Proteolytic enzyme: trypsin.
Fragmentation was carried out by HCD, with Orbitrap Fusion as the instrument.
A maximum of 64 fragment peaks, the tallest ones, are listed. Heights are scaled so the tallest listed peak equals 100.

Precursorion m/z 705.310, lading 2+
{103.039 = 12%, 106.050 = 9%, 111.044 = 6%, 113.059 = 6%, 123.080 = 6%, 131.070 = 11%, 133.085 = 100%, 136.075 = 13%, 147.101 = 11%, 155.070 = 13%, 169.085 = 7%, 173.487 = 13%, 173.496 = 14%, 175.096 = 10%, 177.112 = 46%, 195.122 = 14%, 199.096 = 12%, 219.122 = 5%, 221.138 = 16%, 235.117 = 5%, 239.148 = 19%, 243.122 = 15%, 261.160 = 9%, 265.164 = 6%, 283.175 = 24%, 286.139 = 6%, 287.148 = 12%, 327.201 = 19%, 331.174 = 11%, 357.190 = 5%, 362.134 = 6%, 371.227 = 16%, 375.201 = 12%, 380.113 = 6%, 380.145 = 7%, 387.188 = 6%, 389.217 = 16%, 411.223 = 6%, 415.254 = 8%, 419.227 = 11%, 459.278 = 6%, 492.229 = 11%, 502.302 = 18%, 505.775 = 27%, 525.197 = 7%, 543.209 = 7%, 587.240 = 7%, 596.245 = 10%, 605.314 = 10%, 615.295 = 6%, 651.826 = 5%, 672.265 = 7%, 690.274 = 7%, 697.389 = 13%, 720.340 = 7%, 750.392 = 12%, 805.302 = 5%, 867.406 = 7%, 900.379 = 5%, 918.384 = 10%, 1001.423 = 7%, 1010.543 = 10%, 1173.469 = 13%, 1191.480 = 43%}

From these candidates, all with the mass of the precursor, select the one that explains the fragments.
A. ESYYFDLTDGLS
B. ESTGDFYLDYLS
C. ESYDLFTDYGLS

Pick A, ESYYFDLTDGLS.

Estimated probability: 99%
Explained peaks: 106.050 [y1] | 136.075 [imm. Y] | 286.139 [int. DGL] | 362.134 [b3-H2O] | 380.145 [b3] | 387.188 [int. LTDG] | 492.229 [y5] | 525.197 [b4-H2O] | 543.209 [b4] | 605.314 [y6] | 672.265 [b5-H2O] | 690.274 [b5] | 720.340 [y7] | 805.302 [b6] | 867.406 [y8] | 900.379 [b7-H2O] | 918.384 [b7] | 1001.423 [b8-H2O] | 1173.469 [b10-H2O] | 1191.480 [b10]